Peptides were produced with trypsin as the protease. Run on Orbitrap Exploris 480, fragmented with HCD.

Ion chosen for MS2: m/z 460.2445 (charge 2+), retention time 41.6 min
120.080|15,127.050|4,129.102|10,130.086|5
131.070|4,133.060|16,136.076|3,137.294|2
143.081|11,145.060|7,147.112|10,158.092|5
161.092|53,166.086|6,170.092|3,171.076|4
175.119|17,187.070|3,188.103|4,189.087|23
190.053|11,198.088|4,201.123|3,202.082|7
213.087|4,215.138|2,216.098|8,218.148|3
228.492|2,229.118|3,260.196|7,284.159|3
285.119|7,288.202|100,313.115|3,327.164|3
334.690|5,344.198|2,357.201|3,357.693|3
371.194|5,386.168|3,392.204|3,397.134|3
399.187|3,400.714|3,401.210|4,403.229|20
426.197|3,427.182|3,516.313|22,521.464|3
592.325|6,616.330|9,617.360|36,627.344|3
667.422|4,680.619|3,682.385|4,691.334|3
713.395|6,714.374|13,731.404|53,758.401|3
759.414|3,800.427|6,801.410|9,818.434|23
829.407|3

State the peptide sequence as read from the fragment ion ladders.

Since the precursor at m/z 460.2445 has charge 2+, its neutral mass is 918.474 Da.

y fragments, read from the C-terminus, starting with one water and one proton (19.018):
y1 175.119: +156.101 = R
y2 288.202: +113.083 = L/I
y3 403.229: +115.027 = D
y4 516.313: +113.084 = L/I
y5 617.360: +101.047 = T
y6 731.404: +114.044 = N
y7 818.434: +87.030 = S
Remaining mass between the last y ion and MH+: 101.05 = T

Spectrum assigned to TSNTLDLR (calc. 918.477 Da). Caveat: nothing in these steps tells L from I.

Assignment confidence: very high
Peak annotations: y(1)-NH3 158.09, a(2) 161.09, b(2)-H2O 171.08, y(1) 175.12, internal NT-CO 188.10, b(2) 189.09, internal NT-H2O 198.09, internal LD-CO 201.12, internal SN 202.08, internal TL 215.14, internal NT 216.10, internal LD 229.12, b(3)-H2O 285.12, y(2) 288.20, y(6)-H2O(2+) 357.20, y(6)-NH3(2+) 357.69, b(4)-H2O 386.17, y(7)-H2O(2+) 400.71, y(7)-NH3(2+) 401.21, y(3) 403.23, y(4) 516.31, y(5) 617.36, y(6)-H2O 713.40, y(6)-NH3 714.37, y(6) 731.40, y(7)-H2O 800.43, y(7)-NH3 801.41, y(7) 818.43